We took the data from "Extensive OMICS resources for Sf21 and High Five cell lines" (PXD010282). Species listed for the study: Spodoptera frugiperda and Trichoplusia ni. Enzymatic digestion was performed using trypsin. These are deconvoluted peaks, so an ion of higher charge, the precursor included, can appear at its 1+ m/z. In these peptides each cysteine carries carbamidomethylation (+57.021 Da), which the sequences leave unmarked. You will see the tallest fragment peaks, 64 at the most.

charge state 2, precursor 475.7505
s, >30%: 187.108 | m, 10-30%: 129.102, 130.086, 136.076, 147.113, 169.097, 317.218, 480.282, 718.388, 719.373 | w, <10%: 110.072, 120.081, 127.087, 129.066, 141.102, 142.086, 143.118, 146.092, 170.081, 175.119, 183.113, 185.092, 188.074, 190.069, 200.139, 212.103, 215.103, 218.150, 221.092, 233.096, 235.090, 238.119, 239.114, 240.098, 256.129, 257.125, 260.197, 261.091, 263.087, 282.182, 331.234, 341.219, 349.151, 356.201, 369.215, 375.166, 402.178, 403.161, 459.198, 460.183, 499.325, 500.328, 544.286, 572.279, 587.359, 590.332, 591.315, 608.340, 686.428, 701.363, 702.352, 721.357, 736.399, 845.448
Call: DVQQYGLK
Match probability: 99%
PTMs: none; Chemical formula: C42H67N11O14; Share of listed intensity explained: 58%; Bond coverage: 6 of 7; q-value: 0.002; Precursor neutral mass: 949.486 Da; Order taken from the database: D1-V2
Fragment assignments: {"147.113": "y1", "260.197": "y2", "317.218": "y3", "480.282": "y4", "608.340": "y5", "736.399": "y6", "215.103": "b2", "129.102": "y1-H2O", "130.086": "y1-NH3", "591.315": "y5-NH3", "719.373": "y6-NH3", "187.108": "a2", "221.092": "internal YG", "257.125": "internal QQ", "349.151": "internal QYG", "136.076": "immonium Y"}